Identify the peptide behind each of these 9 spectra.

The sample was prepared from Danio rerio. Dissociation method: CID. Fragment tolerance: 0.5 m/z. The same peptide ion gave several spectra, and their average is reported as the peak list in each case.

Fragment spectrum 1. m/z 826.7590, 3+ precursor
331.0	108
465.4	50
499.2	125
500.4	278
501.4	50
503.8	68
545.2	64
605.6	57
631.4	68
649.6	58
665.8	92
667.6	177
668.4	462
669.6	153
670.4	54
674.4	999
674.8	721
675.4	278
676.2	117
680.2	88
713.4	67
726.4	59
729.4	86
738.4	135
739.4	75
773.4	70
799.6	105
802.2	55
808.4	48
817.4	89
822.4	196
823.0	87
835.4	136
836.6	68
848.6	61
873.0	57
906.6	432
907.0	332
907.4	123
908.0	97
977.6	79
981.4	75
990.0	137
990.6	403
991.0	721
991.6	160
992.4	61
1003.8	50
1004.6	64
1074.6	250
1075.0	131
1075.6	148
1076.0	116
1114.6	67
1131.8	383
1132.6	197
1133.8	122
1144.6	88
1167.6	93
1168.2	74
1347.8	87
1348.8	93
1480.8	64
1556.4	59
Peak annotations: 500.4 y4; 668.4 y6 +PA; 1347.8 y12; 674.4 y12 2+; 738.4 y13 2+ +Q; 822.4 y15 2+ +PA; 906.6 y17 2+ +PA; 991.0 y19 2+ +PA; 1074.6 y21 2+ +PA; 331.0 b4; 499.2 b6 +PA; 667.6 b8 +PA; 835.4 b10 +PA; 1003.8 b12 +PA; 1131.8 b13 +Q; 990.0 b21 2+; 729.4 y13-H2O 2+; 1144.6 y23-H2O 2+; 817.4 b10-H2O; 1114.6 b13-NH3; 501.4 y4 isotope; 669.6 y6 isotope; 836.6 b10 isotope; 1348.8 y12 isotope
Assignment: ATSAPAPAPAPAQPPVEEQPAPQQK [90%]
Modifications: none; Bonds covered: 8 of 24

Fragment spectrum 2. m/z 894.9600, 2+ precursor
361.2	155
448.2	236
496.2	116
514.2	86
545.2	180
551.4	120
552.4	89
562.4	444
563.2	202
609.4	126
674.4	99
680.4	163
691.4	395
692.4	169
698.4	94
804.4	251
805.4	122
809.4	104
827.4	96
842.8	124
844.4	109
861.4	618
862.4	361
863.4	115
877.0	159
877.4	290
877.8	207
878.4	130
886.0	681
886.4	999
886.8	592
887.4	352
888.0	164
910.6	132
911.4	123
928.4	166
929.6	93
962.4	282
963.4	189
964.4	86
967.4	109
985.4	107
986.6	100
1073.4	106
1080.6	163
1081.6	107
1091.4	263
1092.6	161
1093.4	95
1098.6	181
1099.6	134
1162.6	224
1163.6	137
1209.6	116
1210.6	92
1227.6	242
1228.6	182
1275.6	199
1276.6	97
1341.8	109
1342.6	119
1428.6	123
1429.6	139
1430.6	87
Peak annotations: 361.2 y2 +WR; 448.2 y3 +S; 562.4 y4 +N; 691.4 y5 +E; 804.4 y6 +L; 861.4 y7 +G; 962.4 y8 +T; 1091.4 y9 +E; 1162.6 y10 +A; 1275.6 y11 +L; 514.2 b5; 698.4 b7 +LA; 827.4 b8 +E; 928.4 b9 +T; 985.4 b10 +G; 1098.6 b11 +L; 1227.6 b12 +E; 1341.8 b13 +N; 1428.6 b14 +S; 545.2 y4-NH3; 844.4 y7-NH3; 496.2 b5-H2O; 609.4 b6-H2O; 680.4 b7-H2O; 809.4 b8-H2O; 967.4 b10-H2O; 1080.6 b11-H2O; 1209.6 b12-H2O; 886.4 parent-H2O 2+; 692.4 y5 isotope; 805.4 y6 isotope; 862.4 y7 isotope; 929.6 b9 isotope; 963.4 y8 isotope; 1081.6 b11-H2O isotope; 1092.6 y9 isotope; 1099.6 b11 isotope; 1163.6 y10 isotope; 1210.6 b12-H2O isotope; 1228.6 b12 isotope; 1276.6 y11 isotope
Assignment: ESLAILAETGLENSWR [99%]
Modifications: none; Bonds covered: 10 of 15

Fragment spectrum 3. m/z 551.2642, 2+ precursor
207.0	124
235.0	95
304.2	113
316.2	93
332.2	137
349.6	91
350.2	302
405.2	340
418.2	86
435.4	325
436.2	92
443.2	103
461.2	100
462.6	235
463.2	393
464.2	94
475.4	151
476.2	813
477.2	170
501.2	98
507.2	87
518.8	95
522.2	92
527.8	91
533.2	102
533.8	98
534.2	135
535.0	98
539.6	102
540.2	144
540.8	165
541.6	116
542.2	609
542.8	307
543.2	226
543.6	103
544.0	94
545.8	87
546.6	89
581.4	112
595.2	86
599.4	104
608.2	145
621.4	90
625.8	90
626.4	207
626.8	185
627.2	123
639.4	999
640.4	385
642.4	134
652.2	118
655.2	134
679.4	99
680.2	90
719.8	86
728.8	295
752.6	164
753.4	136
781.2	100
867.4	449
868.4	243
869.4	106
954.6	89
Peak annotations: 304.2 y2 +ER; 405.2 y3 +T; 476.2 y4 +A; 639.4 y5 +Y; 752.6 y6 +L; 867.4 y7 +D; 954.6 y8 +S; 235.0 b2 +FS; 350.2 b3 +D; 463.2 b4 +L; 626.4 b5 +Y; 332.2 b3-H2O; 608.2 b5-H2O; 679.4 b6-H2O; 207.0 a2; 542.2 parent-H2O 2+; 464.2 b4 isotope; 477.2 y4 isotope; 640.4 y5 isotope; 868.4 y7 isotope
Assignment: FSDLYATER [99%]
Modifications: none; Bonds covered: 7 of 8; Taxon: Danio rerio

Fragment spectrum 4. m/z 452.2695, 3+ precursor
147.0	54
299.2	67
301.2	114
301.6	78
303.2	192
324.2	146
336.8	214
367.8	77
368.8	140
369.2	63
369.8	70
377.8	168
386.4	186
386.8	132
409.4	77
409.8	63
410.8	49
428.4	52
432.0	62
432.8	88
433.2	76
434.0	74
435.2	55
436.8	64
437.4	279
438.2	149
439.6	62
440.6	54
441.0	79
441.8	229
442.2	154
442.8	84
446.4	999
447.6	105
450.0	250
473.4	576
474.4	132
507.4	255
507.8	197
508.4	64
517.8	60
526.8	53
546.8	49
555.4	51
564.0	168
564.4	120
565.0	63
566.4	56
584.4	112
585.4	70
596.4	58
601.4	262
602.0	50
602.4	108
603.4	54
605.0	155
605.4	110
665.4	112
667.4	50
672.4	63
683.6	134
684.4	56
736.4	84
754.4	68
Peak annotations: 303.2 y3 +GVK; 473.4 y5 +GL; 601.4 y6 +Q; 301.2 y6 2+; 672.4 y7 +A; 336.8 y7 2+; 386.4 y8 2+ +V; 507.4 y10 2+ +LE; 564.0 y11 2+ +L; 584.4 b5; 683.6 b6 +V; 754.4 b7 +A; 324.2 b3-H2O; 437.4 b4-H2O; 566.4 b5-H2O; 665.4 b6-H2O; 368.8 b7-H2O 2+; 432.8 b8-H2O 2+; 441.8 b8 2+ or y9-H2O 2+; 446.4 parent-H2O 3+; 474.4 y5 isotope; 684.4 b6 isotope
Assignment: EVLLEVAQGLGVK [99%]
Modifications: none; Bonds covered: 7 of 12; Taxon: Danio rerio

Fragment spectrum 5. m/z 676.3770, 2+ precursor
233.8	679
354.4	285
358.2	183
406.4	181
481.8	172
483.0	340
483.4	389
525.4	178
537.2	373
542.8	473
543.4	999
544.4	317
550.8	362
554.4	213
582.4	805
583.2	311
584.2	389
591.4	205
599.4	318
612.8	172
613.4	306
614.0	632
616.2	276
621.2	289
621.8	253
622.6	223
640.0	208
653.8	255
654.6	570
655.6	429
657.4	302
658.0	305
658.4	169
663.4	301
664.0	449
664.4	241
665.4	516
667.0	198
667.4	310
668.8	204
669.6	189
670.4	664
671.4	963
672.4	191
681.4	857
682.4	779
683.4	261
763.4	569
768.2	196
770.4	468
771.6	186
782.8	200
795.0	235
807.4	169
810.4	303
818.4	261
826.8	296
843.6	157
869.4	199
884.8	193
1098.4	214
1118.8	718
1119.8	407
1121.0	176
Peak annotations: 543.4 y5; 671.4 y6 +Q; 770.4 y7 +V; 869.4 y8 +V; 621.2 y11 2+ +LEE; 354.4 b3 +E[Glu->pyro-Glu]LE; 483.4 b4 +E; 582.4 b5 +V; 681.4 b6 +V; 1118.8 b10; 525.4 y5-H2O; 663.4 b6-H2O; 554.4 a5; 667.4 parent-H2O 2+; 544.4 y5 isotope; 672.4 y6 isotope; 771.6 y7 isotope; 1119.8 b10 isotope
Assignment: E[Glu->pyro-Glu]LEEVVQPIVSK [99%]
Modifications: cyclisation to pyroglutamate on E1; Bonds covered: 7 of 11

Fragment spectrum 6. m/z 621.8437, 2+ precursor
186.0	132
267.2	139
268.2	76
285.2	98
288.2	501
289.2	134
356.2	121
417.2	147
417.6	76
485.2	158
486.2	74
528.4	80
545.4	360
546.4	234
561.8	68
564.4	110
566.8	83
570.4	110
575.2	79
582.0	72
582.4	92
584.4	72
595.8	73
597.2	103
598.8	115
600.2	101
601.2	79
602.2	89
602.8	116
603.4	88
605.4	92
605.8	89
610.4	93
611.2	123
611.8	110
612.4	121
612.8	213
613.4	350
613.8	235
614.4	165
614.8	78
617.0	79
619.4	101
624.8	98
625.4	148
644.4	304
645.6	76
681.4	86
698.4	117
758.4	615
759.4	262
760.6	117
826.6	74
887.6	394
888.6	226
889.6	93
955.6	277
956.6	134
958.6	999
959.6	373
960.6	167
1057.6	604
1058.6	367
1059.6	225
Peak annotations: 288.2 y2 +LR; 417.2 y3 +E; 545.4 y4 +Q; 644.4 y5 +V; 758.4 y6 +N; 887.6 y7 +E; 958.6 y8 +A; 1057.6 y9 +V; 186.0 b2 +GK; 285.2 b3 +V; 356.2 b4 +A; 485.2 b5 +E; 698.4 b7 +NV; 826.6 b8 +Q; 955.6 b9 +E; 528.4 y4-NH3; 584.4 y10-H2O 2+; 267.2 b3-H2O; 582.4 b6-NH3; 681.4 b7-NH3; 612.8 parent-H2O 2+; 645.6 y5 isotope; 759.4 y6 isotope; 888.6 y7 isotope; 956.6 b9 isotope; 959.6 y8 isotope; 1058.6 y9 isotope
Assignment: GKVAENVQELR [99%]
Modifications: none; Bonds covered: 8 of 10

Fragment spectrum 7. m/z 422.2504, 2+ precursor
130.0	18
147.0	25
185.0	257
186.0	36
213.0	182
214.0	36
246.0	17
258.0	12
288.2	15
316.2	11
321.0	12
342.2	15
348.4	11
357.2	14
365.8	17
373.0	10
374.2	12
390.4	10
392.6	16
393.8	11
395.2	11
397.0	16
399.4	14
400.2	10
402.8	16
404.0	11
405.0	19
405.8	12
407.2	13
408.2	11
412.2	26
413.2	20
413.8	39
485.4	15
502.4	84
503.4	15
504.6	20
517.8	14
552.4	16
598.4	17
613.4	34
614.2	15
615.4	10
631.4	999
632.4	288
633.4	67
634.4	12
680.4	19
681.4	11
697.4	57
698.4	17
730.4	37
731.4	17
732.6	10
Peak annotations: 147.0 y1 +K; 502.4 y4 +QQV; 631.4 y5 +E; 730.4 y6 +V; 213.0 b2 +LV; 697.4 b6; 613.4 y5-H2O; 185.0 a2; 503.4 y4 isotope; 632.4 y5 isotope; 698.4 b6 isotope; 731.4 y6 isotope
Assignment: LVEQQVK [99%]
Modifications: none; Bonds covered: 4 of 6

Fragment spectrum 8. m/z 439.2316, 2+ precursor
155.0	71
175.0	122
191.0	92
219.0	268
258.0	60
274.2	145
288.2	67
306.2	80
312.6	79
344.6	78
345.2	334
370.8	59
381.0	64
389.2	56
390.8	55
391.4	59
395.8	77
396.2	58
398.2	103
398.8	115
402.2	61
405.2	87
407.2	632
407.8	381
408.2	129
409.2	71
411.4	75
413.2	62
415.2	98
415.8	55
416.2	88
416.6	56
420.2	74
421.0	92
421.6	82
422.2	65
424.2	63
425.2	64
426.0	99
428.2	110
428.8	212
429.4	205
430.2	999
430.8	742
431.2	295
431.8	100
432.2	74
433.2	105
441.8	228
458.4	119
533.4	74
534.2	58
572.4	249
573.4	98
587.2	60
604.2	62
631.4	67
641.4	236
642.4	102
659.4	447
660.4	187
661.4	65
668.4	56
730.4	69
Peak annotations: 175.0 y1 +R; 274.2 y2 +V; 345.2 y3 +A; 458.4 y4 +L; 572.4 y5 +N; 659.4 y6 +S; 730.4 y7 +A; 219.0 b2 +M[Oxidation]A; 306.2 b3 +S; 420.2 b4 +N; 604.2 b6 +LA; 641.4 y6-H2O; 288.2 b3-H2O; 402.2 b4-H2O; 587.2 b6-NH3; 191.0 a2; 430.2 parent-H2O 2+; 573.4 y5 isotope; 660.4 y6 isotope
Assignment: M[Oxidation]ASNLAVR [99%]
Modifications: oxidation on M1; Bonds covered: 7 of 7

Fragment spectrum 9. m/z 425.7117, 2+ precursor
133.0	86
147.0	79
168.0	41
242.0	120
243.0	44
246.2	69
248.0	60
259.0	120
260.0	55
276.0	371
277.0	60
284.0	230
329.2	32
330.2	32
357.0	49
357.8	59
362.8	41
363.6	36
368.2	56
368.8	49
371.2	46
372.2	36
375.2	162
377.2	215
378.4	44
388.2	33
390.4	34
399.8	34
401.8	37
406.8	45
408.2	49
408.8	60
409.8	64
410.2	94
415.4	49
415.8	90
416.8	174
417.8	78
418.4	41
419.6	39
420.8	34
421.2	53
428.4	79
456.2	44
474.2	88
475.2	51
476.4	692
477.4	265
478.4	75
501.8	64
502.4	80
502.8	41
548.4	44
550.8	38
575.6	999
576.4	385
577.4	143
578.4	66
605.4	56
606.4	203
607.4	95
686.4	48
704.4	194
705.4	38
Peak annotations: 147.0 y1 +K; 246.2 y2 +V; 377.2 y3 +M; 476.4 y4 +V; 575.6 y5 +V; 276.0 b2 +DC[Carbamidomethyl]; 375.2 b3 +V; 474.2 b4 +V; 605.4 b5 +M; 704.4 b6 +V; 456.2 b4-H2O; 686.4 b6-H2O; 248.0 a2; 416.8 parent-H2O 2+; 378.4 y3 isotope; 477.4 y4 isotope; 576.4 y5 isotope; 705.4 b6 isotope
Assignment: DC[Carbamidomethyl]VVMVK [99%]
Modifications: carbamidomethylation on C2; Bonds covered: 5 of 6